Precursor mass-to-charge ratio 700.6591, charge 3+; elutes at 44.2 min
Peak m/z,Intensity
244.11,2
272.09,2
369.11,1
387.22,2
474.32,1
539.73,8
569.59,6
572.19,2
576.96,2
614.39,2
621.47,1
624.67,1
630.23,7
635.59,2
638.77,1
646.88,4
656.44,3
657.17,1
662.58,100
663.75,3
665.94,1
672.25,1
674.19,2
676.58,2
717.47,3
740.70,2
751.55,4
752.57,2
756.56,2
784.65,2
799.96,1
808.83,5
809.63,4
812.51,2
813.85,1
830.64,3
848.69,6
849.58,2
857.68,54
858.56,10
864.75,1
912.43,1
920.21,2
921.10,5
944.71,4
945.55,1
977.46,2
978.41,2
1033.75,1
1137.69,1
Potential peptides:
1. DPC(+71.04)PHQVDC(+57.02)FLSRPTEK | 90%
Molecular formula: C89H138N26O29S2 | Monoisotopic mass: 2098.9564 Da | Measured neutral mass: 2098.955 Da | Order not fixed by the main ion series: V7-D8, C9-F10, S12-K17
Assignments:
mz,ion
717.47,y6
830.64,y7 +L
569.59,y9^2+ +C(+57.02)F
676.58,y11^2+ +VD
740.70,y12^2+ +Q
808.83,y13^2+ +H
539.73,y13^3+
857.68,y14^2+ +P
944.71,y15^2+ +C(+71.04)
662.58,y16^3+ +P
387.22,b3 +DPC(+71.04)

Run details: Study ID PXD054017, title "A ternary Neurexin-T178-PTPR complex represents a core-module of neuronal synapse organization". Species in the dataset: Mus musculus and Rattus norvegicus. The digest was prepared with trypsin. MS2 resolution: low (0.5 m/z tolerance).